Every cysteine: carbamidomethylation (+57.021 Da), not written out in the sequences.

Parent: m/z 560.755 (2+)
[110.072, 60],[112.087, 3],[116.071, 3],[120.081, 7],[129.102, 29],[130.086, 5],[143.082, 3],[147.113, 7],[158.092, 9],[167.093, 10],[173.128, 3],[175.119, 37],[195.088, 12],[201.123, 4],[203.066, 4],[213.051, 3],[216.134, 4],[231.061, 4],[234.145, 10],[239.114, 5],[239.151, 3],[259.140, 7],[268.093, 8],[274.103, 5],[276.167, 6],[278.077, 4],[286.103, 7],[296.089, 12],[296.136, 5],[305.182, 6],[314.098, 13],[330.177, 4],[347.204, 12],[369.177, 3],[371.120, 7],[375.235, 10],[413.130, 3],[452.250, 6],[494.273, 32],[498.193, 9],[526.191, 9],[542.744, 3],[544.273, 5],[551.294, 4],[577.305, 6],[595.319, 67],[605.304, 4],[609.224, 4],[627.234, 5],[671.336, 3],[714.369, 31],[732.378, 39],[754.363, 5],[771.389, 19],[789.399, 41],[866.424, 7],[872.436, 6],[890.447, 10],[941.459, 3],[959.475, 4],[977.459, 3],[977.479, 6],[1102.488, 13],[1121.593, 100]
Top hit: (fo)-DSTGHTFATR, very likely
Modifications: formylation on the N-terminus; Elemental formula: C46H69N15O18; Monoisotopic mass: 1119.4945 Da; Explained intensity: 64%; Bonds covered: 9 of 9; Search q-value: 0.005
Fragment matches: y1 at 175.12, y2 at 276.17, y3 at 347.20, y4 at 494.27, y5 at 595.32, y6 at 732.38, y7 at 789.40, y8 at 890.45, y9 at 977.48, b2 at 231.06, b5 at 526.19, b6 at 627.23, y1-NH3 at 158.09, y2-NH3 at 259.14, y3-NH3 at 330.18, y5-H2O at 577.31, y6-H2O at 714.37, y7-H2O at 771.39, y8-H2O at 872.44, y9-H2O at 959.48, b2-H2O at 213.05, b3-H2O at 314.10, b4-H2O at 371.12, b6-H2O at 609.22, a2 at 203.07, a5 at 498.19, int(GH-CO) at 167.09, int(GH) at 195.09, int(HT) at 239.11, int(TGH) at 296.14, H immonium at 110.07, R-NH3 immonium at 112.09, F immonium at 120.08

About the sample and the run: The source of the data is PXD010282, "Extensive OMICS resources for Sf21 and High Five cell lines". Species in the dataset: Spodoptera frugiperda and Trichoplusia ni. Recorded for this sample: strain: Sf21; material: cells; extract: tryptic peptides, high pH reversed-phase prefractionated; method: MaxQuant Andromeda peak list, HCD FTMS. Proteins were proteolysed with trypsin. Fragments with a clear isotope pattern were recalculated as singly charged ions.